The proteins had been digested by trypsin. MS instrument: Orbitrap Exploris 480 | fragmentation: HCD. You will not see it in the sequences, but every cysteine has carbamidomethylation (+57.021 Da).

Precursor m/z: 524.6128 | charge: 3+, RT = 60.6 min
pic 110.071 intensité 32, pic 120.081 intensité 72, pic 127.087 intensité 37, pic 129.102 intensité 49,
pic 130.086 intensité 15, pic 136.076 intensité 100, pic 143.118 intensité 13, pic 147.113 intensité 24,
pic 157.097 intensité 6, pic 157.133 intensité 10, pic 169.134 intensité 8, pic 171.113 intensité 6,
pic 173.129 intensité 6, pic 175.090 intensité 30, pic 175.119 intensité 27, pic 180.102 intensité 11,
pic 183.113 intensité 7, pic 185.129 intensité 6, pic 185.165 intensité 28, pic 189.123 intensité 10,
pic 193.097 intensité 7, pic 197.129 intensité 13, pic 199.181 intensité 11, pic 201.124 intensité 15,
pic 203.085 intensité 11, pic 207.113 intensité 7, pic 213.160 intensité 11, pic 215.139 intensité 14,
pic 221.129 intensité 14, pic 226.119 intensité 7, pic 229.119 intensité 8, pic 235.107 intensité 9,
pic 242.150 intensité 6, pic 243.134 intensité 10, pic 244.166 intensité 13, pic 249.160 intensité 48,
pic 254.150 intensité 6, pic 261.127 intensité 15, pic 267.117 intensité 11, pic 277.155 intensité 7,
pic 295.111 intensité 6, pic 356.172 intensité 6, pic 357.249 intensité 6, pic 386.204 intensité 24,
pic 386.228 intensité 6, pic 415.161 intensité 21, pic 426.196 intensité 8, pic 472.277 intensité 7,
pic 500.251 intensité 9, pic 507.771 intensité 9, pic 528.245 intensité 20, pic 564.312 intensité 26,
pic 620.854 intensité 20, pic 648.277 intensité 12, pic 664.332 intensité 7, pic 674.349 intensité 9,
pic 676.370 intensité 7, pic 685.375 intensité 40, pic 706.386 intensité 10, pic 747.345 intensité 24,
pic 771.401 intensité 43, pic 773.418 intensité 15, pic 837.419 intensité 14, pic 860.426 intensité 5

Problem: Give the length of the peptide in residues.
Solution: It has 13 residues.

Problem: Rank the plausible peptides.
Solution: AMEILQDLEPTRR
Conf.: 99%

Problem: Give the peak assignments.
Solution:
  175.090 a2
  175.119 y1
  203.085 b2
  386.228 y6++
  507.771 y8++
  564.312 y9++
  620.854 y10++
  676.370 y11-H2O++
  685.375 y11++